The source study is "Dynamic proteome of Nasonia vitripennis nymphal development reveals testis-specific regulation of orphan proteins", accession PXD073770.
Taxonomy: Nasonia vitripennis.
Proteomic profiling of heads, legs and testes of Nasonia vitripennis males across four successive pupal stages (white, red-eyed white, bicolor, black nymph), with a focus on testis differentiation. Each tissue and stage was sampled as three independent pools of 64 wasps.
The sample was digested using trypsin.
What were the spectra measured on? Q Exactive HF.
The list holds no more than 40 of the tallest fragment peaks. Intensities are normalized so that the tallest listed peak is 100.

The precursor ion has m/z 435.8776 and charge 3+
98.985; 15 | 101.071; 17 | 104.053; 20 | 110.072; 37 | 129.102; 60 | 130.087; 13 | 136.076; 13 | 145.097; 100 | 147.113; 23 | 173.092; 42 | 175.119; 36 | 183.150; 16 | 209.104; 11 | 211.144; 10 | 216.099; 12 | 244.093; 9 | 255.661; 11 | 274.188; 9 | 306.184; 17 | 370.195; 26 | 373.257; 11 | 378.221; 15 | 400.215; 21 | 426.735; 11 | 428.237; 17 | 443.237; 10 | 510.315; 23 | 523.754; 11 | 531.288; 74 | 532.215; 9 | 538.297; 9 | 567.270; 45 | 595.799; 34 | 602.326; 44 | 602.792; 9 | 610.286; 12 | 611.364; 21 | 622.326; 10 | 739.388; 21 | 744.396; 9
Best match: TASSGYHAPTSAR [0.99]
Molecular formula: C54H84N18O20; Cleavages seen: 7 of 12; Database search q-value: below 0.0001; Protein: Protein ROP (100119538, A0A7M7LJ98); Protein positions: 507-519; Neutral mass: 1304.611 Da; Stretches of unproven order: S4-Y6, P9-A12
Fragment assignments: 175.119: y1; 531.288: y5; 602.326: y6; 739.388: y7; 370.195: y7^2; 523.754: y10^2; 567.270: y11^2; 602.792: y12^2; 173.092: b2; 145.097: a2; 209.104: int HA; 110.072: H immonium; 136.076: Y immonium